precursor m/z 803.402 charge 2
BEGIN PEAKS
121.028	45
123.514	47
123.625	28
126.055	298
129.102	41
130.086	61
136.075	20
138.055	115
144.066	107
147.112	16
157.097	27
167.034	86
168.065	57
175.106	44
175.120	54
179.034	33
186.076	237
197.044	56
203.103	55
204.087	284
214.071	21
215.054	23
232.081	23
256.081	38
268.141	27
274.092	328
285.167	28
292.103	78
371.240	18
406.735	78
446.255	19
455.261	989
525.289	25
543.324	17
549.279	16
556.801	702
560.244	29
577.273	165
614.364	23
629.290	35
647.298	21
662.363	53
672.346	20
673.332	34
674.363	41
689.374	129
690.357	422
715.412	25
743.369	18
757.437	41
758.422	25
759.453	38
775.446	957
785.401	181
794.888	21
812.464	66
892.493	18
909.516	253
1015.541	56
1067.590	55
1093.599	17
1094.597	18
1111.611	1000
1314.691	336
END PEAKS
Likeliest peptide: TTPPTAATPVR + O-linked sugar of composition HexNAc1NeuAc1 (+494.175 Da) (site open) (prob. 90%)
Precursor neutral mass: 1604.789 Da
Annotation: HexNAc fragment oxonium = 138.06; HexNAc fragment oxonium = 144.07; HexNAc-2H2O oxonium = 168.07; a2 = 175.11; y1 = 175.12; HexNAc-H2O oxonium = 186.08; b2 = 203.10; HexNAc oxonium = 204.09; NeuAc-H2O oxonium = 274.09; NeuAc oxonium = 292.10; y3 = 371.24; y8^2 = 406.74; y9-H2O^2 = 446.26; y9^2 = 455.26; y5 = 543.32; y6 = 614.36; y7 = 715.41; y8 = 812.46; y9-NH3 = 892.49; y9 = 909.52; Y0 = 1111.61; Y1 = 1314.69

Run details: Sample details: strain: H9c2. Proteins were proteolysed with trypsin. The data were collected using HCD fragmentation.